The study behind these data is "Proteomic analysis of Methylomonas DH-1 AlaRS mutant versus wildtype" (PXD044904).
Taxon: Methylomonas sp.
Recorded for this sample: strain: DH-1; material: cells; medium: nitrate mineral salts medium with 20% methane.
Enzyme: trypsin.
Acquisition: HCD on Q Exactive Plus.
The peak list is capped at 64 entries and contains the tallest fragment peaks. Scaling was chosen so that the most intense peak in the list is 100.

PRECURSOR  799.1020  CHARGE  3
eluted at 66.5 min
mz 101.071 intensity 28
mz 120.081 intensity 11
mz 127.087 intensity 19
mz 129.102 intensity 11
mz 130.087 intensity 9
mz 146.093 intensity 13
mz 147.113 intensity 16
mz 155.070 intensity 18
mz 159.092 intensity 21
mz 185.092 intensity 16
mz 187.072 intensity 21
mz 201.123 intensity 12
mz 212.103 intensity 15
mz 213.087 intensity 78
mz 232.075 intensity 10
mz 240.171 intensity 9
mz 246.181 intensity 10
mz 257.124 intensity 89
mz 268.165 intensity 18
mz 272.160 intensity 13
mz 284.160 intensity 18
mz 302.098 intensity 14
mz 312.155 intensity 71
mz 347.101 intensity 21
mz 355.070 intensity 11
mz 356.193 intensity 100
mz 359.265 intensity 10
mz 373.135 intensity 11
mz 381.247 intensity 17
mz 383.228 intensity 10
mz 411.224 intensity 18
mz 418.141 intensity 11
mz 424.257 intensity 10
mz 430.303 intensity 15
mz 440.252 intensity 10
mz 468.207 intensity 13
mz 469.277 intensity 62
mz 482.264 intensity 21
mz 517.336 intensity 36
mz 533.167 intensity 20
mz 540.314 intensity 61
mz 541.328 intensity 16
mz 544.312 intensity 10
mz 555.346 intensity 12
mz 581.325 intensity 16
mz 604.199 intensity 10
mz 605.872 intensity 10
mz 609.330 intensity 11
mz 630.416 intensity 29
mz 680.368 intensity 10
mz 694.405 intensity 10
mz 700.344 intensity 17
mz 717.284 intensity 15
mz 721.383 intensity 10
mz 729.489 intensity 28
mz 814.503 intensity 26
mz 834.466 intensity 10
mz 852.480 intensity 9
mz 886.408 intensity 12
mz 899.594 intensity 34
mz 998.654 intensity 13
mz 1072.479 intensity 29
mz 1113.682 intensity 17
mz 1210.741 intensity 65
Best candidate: (cam)-AQVLAC(cam)ADADLPDVVAVLSALVK (75%); else none of these (25%)
Measured neutral mass: 2394.284 Da
Fragment annotation: 101.07 (a1), 129.10 (y1-H2O), 130.09 (y1-NH3), 147.11 (y1), 185.09 (internal PD-CO), 187.07 (internal AD), 201.12 (internal LS), 213.09 (internal PD), 232.08 (internal AC(cam)), 246.18 (y2), 257.12 (b2), 272.16 (internal LSA), 302.10 (internal DAD), 312.16 (internal PDV), 347.10 (internal C(cam)AD), 356.19 (b3), 359.27 (y3), 373.14 (internal ADAD), 411.22 (internal PDVV), 418.14 (internal AC(cam)AD), 430.30 (y4), 469.28 (b4), 482.26 (internal PDVVA), 517.34 (y5), 540.31 (b5), 605.87 (y12^2), 630.42 (y6), 700.34 (b6), 729.49 (y7), 886.41 (b8), 899.59 (y9), 998.65 (y10), 1072.48 (b10), 1113.68 (y11), 1210.74 (y12)